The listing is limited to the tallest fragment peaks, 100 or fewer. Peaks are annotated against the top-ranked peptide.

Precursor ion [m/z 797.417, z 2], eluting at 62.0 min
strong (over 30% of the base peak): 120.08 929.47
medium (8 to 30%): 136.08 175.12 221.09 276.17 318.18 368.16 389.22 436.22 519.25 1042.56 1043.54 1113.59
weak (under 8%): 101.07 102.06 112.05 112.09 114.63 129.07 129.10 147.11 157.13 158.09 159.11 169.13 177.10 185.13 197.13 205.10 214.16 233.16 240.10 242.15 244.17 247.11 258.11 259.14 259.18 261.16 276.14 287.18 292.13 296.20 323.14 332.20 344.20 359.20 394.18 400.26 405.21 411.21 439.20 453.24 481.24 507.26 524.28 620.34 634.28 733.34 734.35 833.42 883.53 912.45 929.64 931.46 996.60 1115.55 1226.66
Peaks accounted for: 175.12 is y1, 276.17 is y2, 405.21 is y3, 519.25 is y4, 634.28 is y5, 733.34 is y6, 929.47 is y8, 1042.56 is y9, 1113.59 is y10, 1226.66 is y11, 221.09 is b2, 368.16 is b3, 481.24 is b4, 158.09 is y1-NH3, 259.14 is y2-NH3, 912.45 is y8-NH3, 157.13 is LA-CO internal, 169.13 is PV-CO internal, 177.10 is GF-CO internal, 185.13 is LA internal, 197.13 is PV internal, 205.10 is GF internal, 233.16 is FL-CO internal, 261.16 is FL internal, 296.20 is PVV internal, 318.18 is GFL internal, 332.20 is FLA internal, 389.22 is GFLA internal, 102.06 is imm E, 112.09 is imm R-NH3, 120.08 is imm F, 136.08 is imm Y
Proposed peptide: YGFLALPVVDNETR, high, 99%
Monoisotopic mass: 1592.8199 Da
Bonds covered: 11 of 13
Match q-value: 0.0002
Protein match: Magnesium transporter MgtE (mgtE, S5ZKX2)
Location: 224-237
Neutral mass: 1592.819 Da
Order taken from the database: Y1-G2, P7-V8

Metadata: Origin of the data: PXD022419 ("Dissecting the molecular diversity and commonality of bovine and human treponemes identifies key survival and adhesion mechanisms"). Proteins were cut into peptides with trypsin. Spectrometer: Q Exactive.